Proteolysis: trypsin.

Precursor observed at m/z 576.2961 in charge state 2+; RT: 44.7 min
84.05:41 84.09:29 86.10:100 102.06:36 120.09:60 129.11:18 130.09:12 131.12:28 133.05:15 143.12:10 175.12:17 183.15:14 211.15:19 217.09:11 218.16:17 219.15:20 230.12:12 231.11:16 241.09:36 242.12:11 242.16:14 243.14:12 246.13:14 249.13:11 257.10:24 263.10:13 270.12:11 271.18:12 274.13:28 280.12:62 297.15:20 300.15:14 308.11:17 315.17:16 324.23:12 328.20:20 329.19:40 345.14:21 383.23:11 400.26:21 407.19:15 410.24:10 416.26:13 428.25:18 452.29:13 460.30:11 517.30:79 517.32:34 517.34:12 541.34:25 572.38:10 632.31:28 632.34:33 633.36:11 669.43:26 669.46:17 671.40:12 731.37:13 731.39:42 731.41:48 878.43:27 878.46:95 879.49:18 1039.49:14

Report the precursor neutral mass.
1150.578 Da, which is the difference m/z − 1.00728 multiplied by 2.

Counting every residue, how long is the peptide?
Number of residues: 10.

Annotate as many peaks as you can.
175.12 -> y1, 230.12 -> int TAG, 246.13 -> a2, 271.18 -> y2-NH3, 274.13 -> b2, 328.20 -> y3-NH3, 345.14 -> int DTAG, 416.26 -> y4, 517.30 -> y5, 632.34 -> y6, 731.41 -> y7, 878.46 -> y8

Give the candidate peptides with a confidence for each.
IC[Carbamidomethyl]FVDTAGIR
Confidence: 0.99
Looks chimeric with: KGELLEEEEPILQAK (3+, m/z 575.98): 315.17 -> b3, 428.25 -> b4, 541.34 -> b5, 572.38 -> y5, 669.43 -> y6